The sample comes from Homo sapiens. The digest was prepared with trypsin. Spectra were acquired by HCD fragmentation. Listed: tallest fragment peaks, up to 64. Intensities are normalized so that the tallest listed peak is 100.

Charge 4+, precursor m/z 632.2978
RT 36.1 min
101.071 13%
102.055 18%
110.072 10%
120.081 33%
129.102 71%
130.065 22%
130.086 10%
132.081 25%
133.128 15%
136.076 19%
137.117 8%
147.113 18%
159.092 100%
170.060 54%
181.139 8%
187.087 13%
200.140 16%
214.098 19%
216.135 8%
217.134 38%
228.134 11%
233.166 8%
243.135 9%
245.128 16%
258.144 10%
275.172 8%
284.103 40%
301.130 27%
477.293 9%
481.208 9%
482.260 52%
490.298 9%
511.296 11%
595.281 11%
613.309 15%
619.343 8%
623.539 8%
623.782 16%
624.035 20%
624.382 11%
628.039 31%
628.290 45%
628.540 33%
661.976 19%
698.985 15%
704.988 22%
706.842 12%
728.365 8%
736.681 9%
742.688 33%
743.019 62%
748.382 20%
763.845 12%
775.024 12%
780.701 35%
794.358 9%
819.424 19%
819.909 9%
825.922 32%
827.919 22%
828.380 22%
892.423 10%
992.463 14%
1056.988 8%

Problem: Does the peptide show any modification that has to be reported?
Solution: Nope.

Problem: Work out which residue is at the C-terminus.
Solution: K = lysine.

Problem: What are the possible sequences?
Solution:
* WNLEAEKEDGEFDSKEESKQK (prob. 0.99)

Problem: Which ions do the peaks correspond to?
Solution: {"147.113": "y1", "275.172": "y2", "490.298": "y4", "619.343": "y5", "748.382": "y6", "482.260": "y8^2", "613.309": "y10^2", "763.845": "y13^2", "828.380": "y14^2", "892.423": "y15^2", "595.281": "y15^3", "992.463": "y17^2", "661.976": "y17^3", "1056.988": "y18^2", "704.988": "y18^3", "742.688": "y19^3", "780.701": "y20^3", "301.130": "b2", "129.102": "y1-H2O", "130.086": "y1-NH3", "258.144": "y2-NH3", "284.103": "b2-NH3", "628.039": "precursor-NH3^4", "200.140": "int. NL-CO", "216.135": "int. SK", "228.134": "int. NL", "243.135": "int. LE", "101.071": "Q immonium", "102.055": "E immonium", "120.081": "F immonium", "159.092": "W immonium", "628.290": "precursor-NH3^4 13C", "628.540": "precursor-NH3^4 13C2", "743.019": "y19^3 13C"}